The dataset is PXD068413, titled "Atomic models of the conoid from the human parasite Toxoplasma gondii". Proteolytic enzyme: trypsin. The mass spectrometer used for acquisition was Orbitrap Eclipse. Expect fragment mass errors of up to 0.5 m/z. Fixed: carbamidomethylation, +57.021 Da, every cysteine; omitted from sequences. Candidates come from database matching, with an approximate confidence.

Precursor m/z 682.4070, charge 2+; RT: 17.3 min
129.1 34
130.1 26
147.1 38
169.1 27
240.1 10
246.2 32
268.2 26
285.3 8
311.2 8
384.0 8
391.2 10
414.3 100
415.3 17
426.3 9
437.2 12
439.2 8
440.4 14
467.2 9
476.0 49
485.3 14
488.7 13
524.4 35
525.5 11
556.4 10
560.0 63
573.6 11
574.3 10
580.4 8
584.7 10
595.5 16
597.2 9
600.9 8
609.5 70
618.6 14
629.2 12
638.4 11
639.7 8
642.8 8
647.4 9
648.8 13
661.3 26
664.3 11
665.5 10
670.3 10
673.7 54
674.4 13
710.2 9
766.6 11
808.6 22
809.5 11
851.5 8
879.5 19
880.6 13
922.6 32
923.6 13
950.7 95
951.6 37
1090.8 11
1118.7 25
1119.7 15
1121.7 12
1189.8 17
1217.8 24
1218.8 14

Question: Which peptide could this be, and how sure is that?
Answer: {"KREPSPIAAPAVK": "near certain, 99%"}

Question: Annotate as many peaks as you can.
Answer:
y1+: 147.1
y2+: 246.2
y5+: 485.3
y6+: 556.4
y8+: 766.6
y8++: 384.0
y10+: 950.7
y12++: 618.6
b2+: 285.3
b7+: 808.6
b8+: 879.5
b10++: 524.4
b11+: 1118.7
b11++: 560.0
b12+: 1217.8
y1-H2O+: 129.1
b2-NH3+: 268.2
b5-H2O+: 580.4
a8+: 851.5
a12+: 1189.8
y4+ or b3+: 414.3
y10++ or b9++: 476.0
b12++ or y12-H2O++: 609.5
p-H2O++: 673.7
b7+ iso1: 809.5
b8+ iso1: 880.6
y10+ iso1: 951.6
b11+ iso1: 1119.7
b12+ iso1: 1218.8